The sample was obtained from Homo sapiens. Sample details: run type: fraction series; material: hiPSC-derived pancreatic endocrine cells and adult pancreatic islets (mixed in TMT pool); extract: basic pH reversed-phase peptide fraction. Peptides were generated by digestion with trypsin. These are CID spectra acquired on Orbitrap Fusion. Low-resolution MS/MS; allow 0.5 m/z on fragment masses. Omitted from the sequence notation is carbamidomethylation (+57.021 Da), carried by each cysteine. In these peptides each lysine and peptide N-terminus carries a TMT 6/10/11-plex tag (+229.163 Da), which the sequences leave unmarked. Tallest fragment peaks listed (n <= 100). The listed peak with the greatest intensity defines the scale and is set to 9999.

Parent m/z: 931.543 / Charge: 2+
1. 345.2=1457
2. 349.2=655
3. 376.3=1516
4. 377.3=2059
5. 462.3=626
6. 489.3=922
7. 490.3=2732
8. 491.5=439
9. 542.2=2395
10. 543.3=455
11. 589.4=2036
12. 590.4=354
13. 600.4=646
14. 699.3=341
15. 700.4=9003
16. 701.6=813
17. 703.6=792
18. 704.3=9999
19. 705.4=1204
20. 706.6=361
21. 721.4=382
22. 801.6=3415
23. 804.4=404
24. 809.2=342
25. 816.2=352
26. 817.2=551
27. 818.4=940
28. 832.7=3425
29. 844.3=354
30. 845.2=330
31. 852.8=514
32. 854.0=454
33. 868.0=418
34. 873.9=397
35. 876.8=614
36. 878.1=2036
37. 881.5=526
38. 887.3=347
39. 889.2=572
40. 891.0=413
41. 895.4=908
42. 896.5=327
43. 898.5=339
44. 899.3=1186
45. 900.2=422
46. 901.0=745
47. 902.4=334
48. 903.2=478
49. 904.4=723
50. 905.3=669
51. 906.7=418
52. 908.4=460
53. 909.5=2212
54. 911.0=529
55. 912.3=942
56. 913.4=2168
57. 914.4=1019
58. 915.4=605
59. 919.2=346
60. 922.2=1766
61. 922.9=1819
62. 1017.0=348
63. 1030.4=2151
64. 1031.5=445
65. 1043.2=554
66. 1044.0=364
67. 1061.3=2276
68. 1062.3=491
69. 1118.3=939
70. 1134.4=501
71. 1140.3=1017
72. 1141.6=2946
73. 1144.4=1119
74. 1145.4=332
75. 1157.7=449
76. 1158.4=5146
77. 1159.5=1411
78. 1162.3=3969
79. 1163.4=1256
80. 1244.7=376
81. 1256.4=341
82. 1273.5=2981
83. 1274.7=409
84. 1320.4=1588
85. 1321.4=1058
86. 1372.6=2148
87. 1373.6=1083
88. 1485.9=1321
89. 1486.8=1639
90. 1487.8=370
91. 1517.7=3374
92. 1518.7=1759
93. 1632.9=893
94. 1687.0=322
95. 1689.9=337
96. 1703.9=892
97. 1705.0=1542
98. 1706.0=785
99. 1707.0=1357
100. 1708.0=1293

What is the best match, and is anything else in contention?
FIVDQTQTPNLK
Confidence: almost certain

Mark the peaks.
ion	m/z
a1	349.2
y1	376.3
b1	377.3
a2	462.3
y2	489.3
b2	490.3
b2 M+1	491.5
b3	589.4
b3 M+1	590.4
y4	700.4
y4 M+1	701.6
b4	704.3
b4 M+1	705.4
y5	801.6
a5	804.4
b5	832.7
y7	1030.4
y7 M+1	1031.5
b7	1061.3
b7 M+1	1062.3
y8-NH3	1141.6
y8	1158.4
y8 M+1	1159.5
y9	1273.5
y9 M+1	1274.7
y10	1372.6
y11	1485.9
b11	1486.8
b11 M+1	1487.8

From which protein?
CLIP-associating protein 1 (CLASP1, Q7Z460), residues 982 to 993.

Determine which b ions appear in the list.
b1, b2, b3, b4, b5, b7 and b11.